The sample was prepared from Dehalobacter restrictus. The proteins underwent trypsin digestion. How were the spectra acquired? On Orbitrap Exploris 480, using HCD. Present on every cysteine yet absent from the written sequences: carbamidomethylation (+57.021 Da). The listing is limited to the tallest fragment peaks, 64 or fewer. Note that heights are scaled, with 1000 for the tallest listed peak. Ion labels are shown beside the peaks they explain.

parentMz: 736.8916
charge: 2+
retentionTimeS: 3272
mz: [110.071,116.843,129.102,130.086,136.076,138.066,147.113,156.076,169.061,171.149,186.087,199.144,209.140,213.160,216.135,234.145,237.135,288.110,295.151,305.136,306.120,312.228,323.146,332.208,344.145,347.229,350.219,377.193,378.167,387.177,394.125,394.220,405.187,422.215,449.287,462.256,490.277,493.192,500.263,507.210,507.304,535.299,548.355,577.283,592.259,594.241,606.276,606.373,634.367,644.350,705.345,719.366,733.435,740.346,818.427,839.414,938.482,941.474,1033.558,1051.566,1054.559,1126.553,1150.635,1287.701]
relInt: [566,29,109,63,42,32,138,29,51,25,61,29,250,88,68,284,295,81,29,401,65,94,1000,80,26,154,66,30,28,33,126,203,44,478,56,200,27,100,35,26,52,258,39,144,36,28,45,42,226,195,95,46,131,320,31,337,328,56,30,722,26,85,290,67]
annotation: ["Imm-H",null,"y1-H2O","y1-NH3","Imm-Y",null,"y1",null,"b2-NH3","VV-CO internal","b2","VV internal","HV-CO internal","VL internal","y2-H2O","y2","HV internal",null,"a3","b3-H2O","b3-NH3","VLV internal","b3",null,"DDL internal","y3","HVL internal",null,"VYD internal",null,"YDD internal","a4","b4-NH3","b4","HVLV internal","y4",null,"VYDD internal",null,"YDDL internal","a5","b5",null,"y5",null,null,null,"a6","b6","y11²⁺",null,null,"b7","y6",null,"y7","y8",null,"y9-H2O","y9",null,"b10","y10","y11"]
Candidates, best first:
1. GQHVLVVYDDLSK | very high
Modified residues: none
Calculated mass: 1471.7671 Da
Error: +1.1 ppm
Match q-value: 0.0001
Protein: ATP synthase subunit alpha (atpA, A0A857DK31)
Protein's organism: Dehalobacter restrictus
Residues the ladder does not order: G1-Q2